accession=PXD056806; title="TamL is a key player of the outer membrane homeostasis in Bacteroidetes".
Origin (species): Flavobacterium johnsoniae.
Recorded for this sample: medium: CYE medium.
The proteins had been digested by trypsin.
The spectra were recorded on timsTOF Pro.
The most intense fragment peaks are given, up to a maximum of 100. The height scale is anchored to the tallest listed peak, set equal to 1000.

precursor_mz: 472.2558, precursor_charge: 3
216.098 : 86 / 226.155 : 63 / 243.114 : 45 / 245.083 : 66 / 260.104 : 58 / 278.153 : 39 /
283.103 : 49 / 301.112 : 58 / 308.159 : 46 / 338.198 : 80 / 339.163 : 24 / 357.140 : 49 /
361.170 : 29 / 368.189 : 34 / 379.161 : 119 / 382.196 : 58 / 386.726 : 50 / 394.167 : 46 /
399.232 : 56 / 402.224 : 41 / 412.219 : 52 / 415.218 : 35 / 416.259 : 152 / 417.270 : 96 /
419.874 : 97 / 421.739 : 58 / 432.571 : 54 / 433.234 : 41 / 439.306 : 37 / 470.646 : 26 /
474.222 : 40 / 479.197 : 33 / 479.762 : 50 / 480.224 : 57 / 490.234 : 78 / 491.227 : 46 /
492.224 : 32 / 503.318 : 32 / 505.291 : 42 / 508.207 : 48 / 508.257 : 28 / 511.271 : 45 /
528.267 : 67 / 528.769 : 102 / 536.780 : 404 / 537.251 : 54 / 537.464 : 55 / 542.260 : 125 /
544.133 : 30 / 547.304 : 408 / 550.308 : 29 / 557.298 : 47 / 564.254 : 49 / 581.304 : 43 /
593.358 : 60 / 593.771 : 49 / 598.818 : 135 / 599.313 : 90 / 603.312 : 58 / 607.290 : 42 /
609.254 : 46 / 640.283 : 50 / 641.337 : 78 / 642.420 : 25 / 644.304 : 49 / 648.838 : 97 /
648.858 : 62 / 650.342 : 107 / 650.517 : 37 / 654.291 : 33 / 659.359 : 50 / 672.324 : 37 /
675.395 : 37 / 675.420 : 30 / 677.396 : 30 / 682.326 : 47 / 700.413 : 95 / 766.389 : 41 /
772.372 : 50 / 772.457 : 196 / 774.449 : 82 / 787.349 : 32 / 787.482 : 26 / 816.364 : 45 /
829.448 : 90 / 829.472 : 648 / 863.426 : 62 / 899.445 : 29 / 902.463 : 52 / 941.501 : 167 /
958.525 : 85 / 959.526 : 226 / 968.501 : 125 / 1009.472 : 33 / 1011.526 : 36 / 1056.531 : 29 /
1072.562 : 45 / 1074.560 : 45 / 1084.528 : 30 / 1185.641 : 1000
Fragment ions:
- 416.26: y3 +QLR
- 547.30: y4 +M
- 675.40: y5 +K
- 338.20: y5^2
- 772.46: y6 +P
- 386.73: y6^2
- 829.47: y7 +G
- 958.53: y8 +E
- 479.76: y8^2
- 1072.56: y9 +N
- 536.78: y9^2
- 1185.64: y10 +I
- 399.23: y3-NH3
- 941.50: y8-NH3
- 528.27: y9-NH3^2
- 648.84: y11-NH3^2
- 226.16: int(PK)
- 283.10: int(NEG-H2O)
- 301.11: int(NEG)
- 412.22: int(EGPK)
Best candidate: TQINEGPKMQLR (99%)
Modifications: none; Formula: C59H103N19O19S; Theoretical neutral mass: 1413.7398 Da; Cleavages seen: 8 of 11; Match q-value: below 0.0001; Organism: Flavobacterium johnsoniae